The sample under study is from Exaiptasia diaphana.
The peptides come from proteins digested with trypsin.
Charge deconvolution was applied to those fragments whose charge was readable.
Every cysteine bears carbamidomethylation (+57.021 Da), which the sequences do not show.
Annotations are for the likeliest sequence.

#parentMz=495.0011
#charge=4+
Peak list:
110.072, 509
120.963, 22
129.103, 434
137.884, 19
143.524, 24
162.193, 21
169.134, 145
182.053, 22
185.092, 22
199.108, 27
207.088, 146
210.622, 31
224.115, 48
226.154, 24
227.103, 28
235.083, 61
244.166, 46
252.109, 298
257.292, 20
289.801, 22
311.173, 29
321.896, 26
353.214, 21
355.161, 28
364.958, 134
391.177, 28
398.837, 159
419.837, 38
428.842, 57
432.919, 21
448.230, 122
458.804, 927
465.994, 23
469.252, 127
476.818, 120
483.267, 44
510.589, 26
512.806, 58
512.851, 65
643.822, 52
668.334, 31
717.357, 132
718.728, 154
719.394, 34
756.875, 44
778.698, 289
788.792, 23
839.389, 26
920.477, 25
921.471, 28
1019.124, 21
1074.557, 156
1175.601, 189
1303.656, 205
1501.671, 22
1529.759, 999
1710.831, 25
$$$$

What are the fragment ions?
1529.759 [y13] | 110.072 [H immonium] | 252.109 [b2] | 1303.656 [y11] | 1175.601 [y10] | 1074.557 [y9] | 469.252 [y8++] | 448.230 [b4] | 235.083 [b2-NH3] | 643.822 [y11-NH3++] | 224.115 [a2] | 756.875 [y13-NH3++] | 483.267 [y4] | 719.394 [y6-NH3] | 311.173 [internal NPV] | 355.161 [internal PEQ] | 227.103 [internal PE] | 199.108 [internal PE-CO] | 510.589 [y13+++]

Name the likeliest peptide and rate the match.
HNPVPEQTHSNPRPNPR [very high]

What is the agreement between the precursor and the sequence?
The mass error is +1.4 ppm, as the calculated m/z is 495.0004.

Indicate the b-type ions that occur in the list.
b2 and b4.

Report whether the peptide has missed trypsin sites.
None present.

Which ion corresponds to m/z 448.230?
The identity of the m/z 448.230 peak is b4: the first 4 residues (HNPV), charge 1+.